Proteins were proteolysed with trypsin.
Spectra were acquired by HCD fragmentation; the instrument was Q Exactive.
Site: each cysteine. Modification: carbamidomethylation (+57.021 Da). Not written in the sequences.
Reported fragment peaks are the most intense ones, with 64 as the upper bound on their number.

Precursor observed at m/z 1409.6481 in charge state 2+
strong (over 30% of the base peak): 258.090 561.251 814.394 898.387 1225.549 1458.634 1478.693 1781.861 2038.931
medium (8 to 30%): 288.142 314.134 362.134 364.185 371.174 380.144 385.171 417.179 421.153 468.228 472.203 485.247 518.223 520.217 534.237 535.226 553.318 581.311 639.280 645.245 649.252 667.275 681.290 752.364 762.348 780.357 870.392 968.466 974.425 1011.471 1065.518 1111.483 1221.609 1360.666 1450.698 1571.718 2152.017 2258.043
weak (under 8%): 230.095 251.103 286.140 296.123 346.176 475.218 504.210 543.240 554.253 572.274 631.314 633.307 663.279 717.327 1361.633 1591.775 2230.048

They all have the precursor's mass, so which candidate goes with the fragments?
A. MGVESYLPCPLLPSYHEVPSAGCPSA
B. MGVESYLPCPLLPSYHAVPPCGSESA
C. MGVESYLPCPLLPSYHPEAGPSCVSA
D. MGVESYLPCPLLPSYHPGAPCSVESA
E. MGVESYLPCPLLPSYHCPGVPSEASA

E

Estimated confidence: very high
Assignments: int. PC-CO 230.095, int. SY 251.103, int. PC 258.090, int. GVE 286.140, b3 288.142, int. PSE-H2O 296.123, int. PSE 314.134, int. SYL-H2O 346.176, int. ESY-H2O 362.134, int. SYL 364.185, int. LPC 371.174, int. ESY 380.144, int. PSEA 385.171, b4 417.179, int. LPCP 468.228, int. PSEAS 472.203, b5 504.210, int. YLPC 534.237, y6-H2O 543.240, y6 561.251, int. PCPLL 581.311, a6 639.280, int. PSYHC 645.245, b6 667.275, y13 2+ 681.290, a7 752.364, b7-H2O 762.348, b7 780.357, y9 814.394, y10 974.425, y11 1111.483, b12 1360.666, y14 1458.634, y15 1571.718, y17 1781.861, y19 2038.931, y20 2152.017, a20 2230.048, b20 2258.043